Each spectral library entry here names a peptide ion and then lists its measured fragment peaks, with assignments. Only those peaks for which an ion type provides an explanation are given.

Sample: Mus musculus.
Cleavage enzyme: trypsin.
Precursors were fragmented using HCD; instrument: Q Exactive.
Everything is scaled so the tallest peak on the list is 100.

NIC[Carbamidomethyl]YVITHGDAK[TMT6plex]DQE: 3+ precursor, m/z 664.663
110.072	19	imm H
133.043	13	imm C(cam)
136.076	11	imm Y
167.093	2	internal HG-CO
185.165	2	internal VI-CO
195.088	6	internal HG
200.140	100	a2
213.160	2	internal VI
215.139	2	internal IT
221.103	2	internal TH-H2O
228.134	11	b2
230.170	10	whole tag
235.144	6	internal YV-CO
239.114	9	internal TH
258.109	2	y2-H2O
259.093	2	y2-NH3
263.139	5	internal YV
296.107	25	internal C[Carbamidomethyl]Y-CO
310.115	2	internal HGD
324.101	17	internal C[Carbamidomethyl]Y
371.138	2	b3-NH3
388.166	5	b3
411.163	2	internal THGD
423.170	16	internal C[Carbamidomethyl]YV
544.330	5	internal DAK[TMT6plex]
564.778	11	y8++
601.353	2	internal K[TMT6plex]DQ
615.302	5	y9++
721.377	2	y11++
748.405	4	y4
819.442	13	y5
934.470	5	y6
991.490	20	y7
1128.548	6	y8
1229.595	6	y9
1342.677	2	y10
Match probability: 0.99

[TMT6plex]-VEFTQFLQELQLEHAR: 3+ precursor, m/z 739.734
101.072	13	imm Q
110.072	9	imm H
120.081	100	imm F
175.119	19	y1
209.104	5	internal HA
212.103	5	internal TQ-H2O
230.114	6	internal TQ
230.171	32	whole tag
240.099	5	internal QE-H2O
242.150	8	internal LQ
246.156	6	y2
258.109	6	internal QE
301.244	5	a1
329.239	9	b1
353.183	4	internal LQE-H2O
366.189	5	y3-NH3
371.194	3	internal LQE
383.215	21	y3
458.282	34	b2
512.259	11	y4
577.357	5	a3
605.351	30	b3
625.343	16	y5
688.388	12	b4-H2O
706.397	14	b4
735.397	4	y6-H2O
736.378	4	y6-NH3
753.402	11	y6
806.463	5	a5
816.447	7	b5-H2O
834.457	48	b5
866.486	13	y7
953.528	5	a6
981.525	22	b6
995.528	9	y8
1094.609	4	b7
1106.565	5	y9-NH3
1123.585	8	y9
Match probability: 0.99